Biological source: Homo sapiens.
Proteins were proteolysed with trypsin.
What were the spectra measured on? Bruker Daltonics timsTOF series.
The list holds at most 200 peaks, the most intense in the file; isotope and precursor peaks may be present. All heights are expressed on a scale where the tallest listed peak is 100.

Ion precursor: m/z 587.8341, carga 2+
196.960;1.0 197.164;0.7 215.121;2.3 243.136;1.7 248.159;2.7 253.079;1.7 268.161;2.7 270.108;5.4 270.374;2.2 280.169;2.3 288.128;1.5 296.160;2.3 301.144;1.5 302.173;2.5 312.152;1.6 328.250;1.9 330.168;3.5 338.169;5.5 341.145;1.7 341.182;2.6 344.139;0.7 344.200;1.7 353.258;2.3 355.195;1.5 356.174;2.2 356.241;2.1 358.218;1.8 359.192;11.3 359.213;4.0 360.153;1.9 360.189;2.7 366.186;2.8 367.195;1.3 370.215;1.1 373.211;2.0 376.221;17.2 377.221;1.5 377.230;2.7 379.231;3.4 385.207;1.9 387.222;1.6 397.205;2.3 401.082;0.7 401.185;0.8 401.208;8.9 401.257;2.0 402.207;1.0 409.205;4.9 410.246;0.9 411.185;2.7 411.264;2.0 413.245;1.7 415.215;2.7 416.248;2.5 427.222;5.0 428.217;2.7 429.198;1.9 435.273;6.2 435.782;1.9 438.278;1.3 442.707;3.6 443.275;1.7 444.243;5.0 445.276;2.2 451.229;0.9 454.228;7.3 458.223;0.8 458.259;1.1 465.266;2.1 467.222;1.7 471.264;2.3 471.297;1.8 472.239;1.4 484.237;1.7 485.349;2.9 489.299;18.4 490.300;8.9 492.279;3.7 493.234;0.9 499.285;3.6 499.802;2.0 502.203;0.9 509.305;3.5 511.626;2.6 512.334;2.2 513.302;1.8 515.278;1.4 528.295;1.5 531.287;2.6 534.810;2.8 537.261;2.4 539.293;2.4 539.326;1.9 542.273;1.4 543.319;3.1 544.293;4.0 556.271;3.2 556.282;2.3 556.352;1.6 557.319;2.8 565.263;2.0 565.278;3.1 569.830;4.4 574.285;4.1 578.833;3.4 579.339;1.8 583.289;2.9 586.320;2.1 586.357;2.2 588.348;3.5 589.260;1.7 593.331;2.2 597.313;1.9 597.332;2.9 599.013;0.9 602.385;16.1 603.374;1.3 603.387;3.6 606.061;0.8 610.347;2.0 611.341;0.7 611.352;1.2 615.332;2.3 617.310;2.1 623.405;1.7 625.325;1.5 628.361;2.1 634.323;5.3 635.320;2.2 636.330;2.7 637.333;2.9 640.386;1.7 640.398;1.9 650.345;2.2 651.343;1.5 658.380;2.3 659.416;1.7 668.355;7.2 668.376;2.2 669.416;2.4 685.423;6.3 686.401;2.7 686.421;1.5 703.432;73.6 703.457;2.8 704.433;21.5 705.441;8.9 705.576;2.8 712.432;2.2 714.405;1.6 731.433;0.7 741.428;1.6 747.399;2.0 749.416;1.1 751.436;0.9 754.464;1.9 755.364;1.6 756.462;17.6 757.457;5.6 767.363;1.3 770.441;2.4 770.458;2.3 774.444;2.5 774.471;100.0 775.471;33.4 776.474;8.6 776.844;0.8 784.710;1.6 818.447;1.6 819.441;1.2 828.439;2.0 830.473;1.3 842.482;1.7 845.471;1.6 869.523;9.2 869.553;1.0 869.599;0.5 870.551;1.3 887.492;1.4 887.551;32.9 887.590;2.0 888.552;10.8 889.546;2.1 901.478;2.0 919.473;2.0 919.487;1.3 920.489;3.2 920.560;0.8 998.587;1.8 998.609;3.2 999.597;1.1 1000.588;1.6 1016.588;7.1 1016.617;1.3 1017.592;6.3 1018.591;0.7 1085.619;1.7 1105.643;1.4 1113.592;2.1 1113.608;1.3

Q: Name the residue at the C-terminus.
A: Lysine (K).

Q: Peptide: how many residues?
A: 11 residues long.

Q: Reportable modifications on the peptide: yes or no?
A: No reportable modification.

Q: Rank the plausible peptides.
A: ASELATLIQTK
Assignment confidence: almost certain, 99%

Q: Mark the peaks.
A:
248.16 → y2
270.11 → b3-18
359.19 → y3-17
376.22 → y3
377.22 → y3 M+1
379.23 → y7-17^2
401.21 → b4
402.21 → b4 M+1
415.22 → int(ELAT)
435.27 → y8-18^2
444.24 → a5
454.23 → b5-18
471.30 → y4-18
472.24 → b5
489.30 → y4
490.30 → y4 M+1
499.80 → y9-18^2
543.32 → y10-18^2
578.83 → precursor-18^2
579.34 → precursor-18^2 M+1
602.39 → y5
603.39 → y5 M+1
668.36 → b7-18
685.42 → y6-18
686.40 → y6-17
686.42 → y6-18 M+1
703.43 → y6
704.43 → y6 M+1
705.44 → y6 M+2
756.46 → y7-18
774.47 → y7
775.47 → y7 M+1
776.47 → y7 M+2
869.55 → y8-18
887.55 → y8
888.55 → y8 M+1
998.59 → y9-18
999.60 → y9-18 M+1
1016.59 → y9
1017.59 → y9 M+1
1018.59 → y9 M+2
1085.62 → y10-18

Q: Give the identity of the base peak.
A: The signal at m/z 774.471 corresponds to y7, namely the last 7 residues (ATLIQTK), charge 1+.

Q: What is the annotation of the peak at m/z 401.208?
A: That's b4 at m/z 401.208, in other words the first 4 residues (ASEL), charge 1+.

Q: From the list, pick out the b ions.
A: b4 and b5.